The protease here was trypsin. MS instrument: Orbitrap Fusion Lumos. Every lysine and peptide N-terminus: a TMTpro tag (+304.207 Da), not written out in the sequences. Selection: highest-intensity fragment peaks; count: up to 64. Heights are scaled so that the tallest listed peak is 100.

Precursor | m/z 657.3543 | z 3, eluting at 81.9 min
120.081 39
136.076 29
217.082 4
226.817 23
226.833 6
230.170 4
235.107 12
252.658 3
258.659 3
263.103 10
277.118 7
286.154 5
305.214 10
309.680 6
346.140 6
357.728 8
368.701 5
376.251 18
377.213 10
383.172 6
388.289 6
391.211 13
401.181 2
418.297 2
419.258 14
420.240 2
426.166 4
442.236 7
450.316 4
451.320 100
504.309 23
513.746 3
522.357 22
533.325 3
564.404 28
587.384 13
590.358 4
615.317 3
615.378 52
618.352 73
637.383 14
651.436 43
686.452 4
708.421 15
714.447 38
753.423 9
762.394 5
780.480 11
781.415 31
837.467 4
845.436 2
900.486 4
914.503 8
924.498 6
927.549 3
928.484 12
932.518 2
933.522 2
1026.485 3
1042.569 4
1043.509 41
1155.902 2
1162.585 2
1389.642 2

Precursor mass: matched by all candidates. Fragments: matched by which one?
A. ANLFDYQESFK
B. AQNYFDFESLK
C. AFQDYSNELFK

The answer is AQNYFDFESLK, option B.

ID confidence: 99%
Fragment assignments: 120.081: imm F, 136.076: imm Y, 217.082: internal-ES, 235.107: internal-FD-CO, 263.103: internal-FD, 277.118: internal-FE, 305.214: cleaved tag, 376.251: b1, 426.166: internal-YFD, 451.320: y1, 504.309: b2, 564.404: y2, 590.358: a3, 618.352: b3, 651.436: y3, 753.423: a4, 780.480: y4, 781.415: b4, 900.486: a5, 927.549: y5, 928.484: b5, 1026.485: b6-NH3, 1042.569: y6, 1043.509: b6